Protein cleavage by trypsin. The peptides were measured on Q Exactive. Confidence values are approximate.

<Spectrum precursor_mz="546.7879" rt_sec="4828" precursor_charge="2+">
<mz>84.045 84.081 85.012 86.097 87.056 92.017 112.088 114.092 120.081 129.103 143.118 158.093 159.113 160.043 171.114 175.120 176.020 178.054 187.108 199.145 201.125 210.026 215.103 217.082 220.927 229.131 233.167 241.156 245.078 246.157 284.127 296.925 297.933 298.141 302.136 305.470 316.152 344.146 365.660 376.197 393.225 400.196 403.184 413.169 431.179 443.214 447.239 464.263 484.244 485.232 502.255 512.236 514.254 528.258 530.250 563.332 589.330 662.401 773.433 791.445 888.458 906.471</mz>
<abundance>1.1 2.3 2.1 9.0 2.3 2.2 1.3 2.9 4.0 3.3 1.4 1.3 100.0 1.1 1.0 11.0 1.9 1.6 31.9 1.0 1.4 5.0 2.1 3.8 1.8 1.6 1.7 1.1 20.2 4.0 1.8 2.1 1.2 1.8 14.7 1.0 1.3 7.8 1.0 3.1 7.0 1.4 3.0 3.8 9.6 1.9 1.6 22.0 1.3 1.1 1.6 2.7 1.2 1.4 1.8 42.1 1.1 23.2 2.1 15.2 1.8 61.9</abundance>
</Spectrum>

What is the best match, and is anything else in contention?
1. SVDEVVAFAR - 99%

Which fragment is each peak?
a2	159.113
y8	906.471
y5	563.332
b2	187.108
y6	662.401
y4	464.263
DE internal	245.078
y7	791.445
b3	302.136
y1	175.120
b4	431.179
VDE internal	344.146
y3	393.225
imm. F	120.081
y2	246.157
DE-CO internal	217.082
b4-H2O	413.169
y3-NH3	376.197
a4	403.184
b5-H2O	512.236
VD internal	215.103
y7-H2O	773.433
VDEV internal	443.214
b3-H2O	284.127
y8-H2O	888.458
b5	530.250
y4-NH3	447.239
y2-NH3	229.131
a5	502.255
VA-CO internal	143.118
y1-NH3	158.093
imm. R-NH3	112.088
imm. E-H2O	84.045
VA internal	171.114
VV internal	199.145

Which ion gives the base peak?
The peak at m/z 159.113 is the ion a2, which here means the first 2 residues (SV), charge 1+, minus CO.

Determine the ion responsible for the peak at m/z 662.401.
Identity of m/z 662.401: y6 - the last 6 residues (VVAFAR), charge 1+.

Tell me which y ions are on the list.
y1, y2, y3, y4, y5, y6, y7 and y8.

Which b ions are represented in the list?
b2, b3, b4 and b5.